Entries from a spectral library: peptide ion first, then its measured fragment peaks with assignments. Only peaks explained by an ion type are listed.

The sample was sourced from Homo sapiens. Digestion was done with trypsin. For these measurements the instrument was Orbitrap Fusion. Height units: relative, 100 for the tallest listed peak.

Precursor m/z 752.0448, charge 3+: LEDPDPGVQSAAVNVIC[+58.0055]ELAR
[175.120:11] y1+
[186.124:10] VN-CO internal
[213.088:8] DP internal
[214.119:12] VN internal
[215.140:16] a2+
[243.135:21] b2+
[246.157:8] y2+
[254.151:7] PGV internal
[328.116:11] DPD internal
[358.164:24] b3+
[359.243:9] y3+
[382.210:11] PGVQ internal
[466.233:6] PDPGV internal
[488.286:11] y4+
[570.244:15] b5+
[649.302:63] y5+
[724.320:14] b7+
[762.386:100] y6+
[823.390:30] b8+
[842.943:6] y16++
[843.445:7] y7-H2O+
[861.455:27] y7+
[951.447:7] b9+
[958.472:9] y8-NH3+
[975.498:67] y8+
[1020.473:6] b10-H2O+
[1074.566:21] y9+
[1109.517:6] b11+
[1145.602:18] y10+
[1180.554:17] b12+
[1303.674:9] y12+
Confidence in the match: 0.90